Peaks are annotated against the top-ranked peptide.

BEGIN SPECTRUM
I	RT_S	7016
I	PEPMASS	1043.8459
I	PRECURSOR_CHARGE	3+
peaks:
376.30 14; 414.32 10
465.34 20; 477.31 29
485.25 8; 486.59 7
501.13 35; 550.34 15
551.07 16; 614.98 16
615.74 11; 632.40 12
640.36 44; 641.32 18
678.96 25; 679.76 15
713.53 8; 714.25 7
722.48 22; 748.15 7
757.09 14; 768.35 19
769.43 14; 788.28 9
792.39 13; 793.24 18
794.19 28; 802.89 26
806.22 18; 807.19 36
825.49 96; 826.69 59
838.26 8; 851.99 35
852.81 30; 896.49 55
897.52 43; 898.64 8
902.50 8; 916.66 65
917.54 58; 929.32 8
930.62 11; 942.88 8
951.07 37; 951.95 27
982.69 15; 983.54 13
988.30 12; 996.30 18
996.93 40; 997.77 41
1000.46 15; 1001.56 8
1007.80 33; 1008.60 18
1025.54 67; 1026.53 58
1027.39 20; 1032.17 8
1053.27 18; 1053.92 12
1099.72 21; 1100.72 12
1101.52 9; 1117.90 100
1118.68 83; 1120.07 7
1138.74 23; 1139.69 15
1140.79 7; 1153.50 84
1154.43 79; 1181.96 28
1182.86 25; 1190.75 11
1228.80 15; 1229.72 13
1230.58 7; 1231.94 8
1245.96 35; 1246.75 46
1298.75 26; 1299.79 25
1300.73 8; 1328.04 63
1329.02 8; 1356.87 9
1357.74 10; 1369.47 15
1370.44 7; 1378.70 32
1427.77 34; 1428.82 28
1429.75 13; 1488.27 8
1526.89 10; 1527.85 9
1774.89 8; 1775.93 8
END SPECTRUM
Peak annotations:
376.30	y1
477.31	y2
640.36	y3
768.35	y4
825.49	y5
896.49	y6
1025.54	y7
1138.74	y8
1298.75	y9
1427.77	y10
714.25	y10++
1526.89	y11
414.32	b2
485.25	b3
632.40	b4
792.39	b5
465.34	b6++
1000.46	b7
1099.72	b8
550.34	b8++
614.98	b9++
678.96	b10++
722.48	b11++
851.99	b13++
916.66	b14++
996.93	b15++
1053.27	b16++
1117.90	b17++
1153.50	b18++
1245.96	b20++
713.53	b11-H2O++
641.32	y3 isotope
826.69	y5 isotope
1001.56	b7 isotope
1100.72	b8 isotope
1139.69	y8 isotope
1299.79	y9 isotope
1428.82	y10 isotope
1527.85	y11 isotope
Leading candidate: (tmt)-LAAFC(cam)HAVEQSC(cam)VEC(cam)IEAGQYTK(tmt)
How sure: 0.99
Runners-up: n/a
PTMs: a TMT 6/10/11-plex tag on the N-terminus, carbamidomethylation on C5, carbamidomethylation on C12, carbamidomethylation on C15 and a TMT 6/10/11-plex tag on K23
Molecular formula: C129[13C]8H215N33[15N]2O42S3
Monoisotopic mass: 3128.5135 Da
Precursor error: +0.8 ppm
Share of listed intensity explained: 48%
Cleavages seen: 21 of 22
From protein: Isocitrate dehydrogenase [NADP] (PAPYR_1538, A0ABQ8USP9)
Protein positions: 353-375
Order not shown by the fragments: L1-A2

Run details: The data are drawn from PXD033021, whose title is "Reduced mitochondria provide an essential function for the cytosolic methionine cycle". Source species: Paratrimastix pyriformis. The protein sample was treated with trypsin for digestion. Spectra from Orbitrap Fusion, fragmentation method CID. The fragment scans are low resolution (about ±0.5 m/z).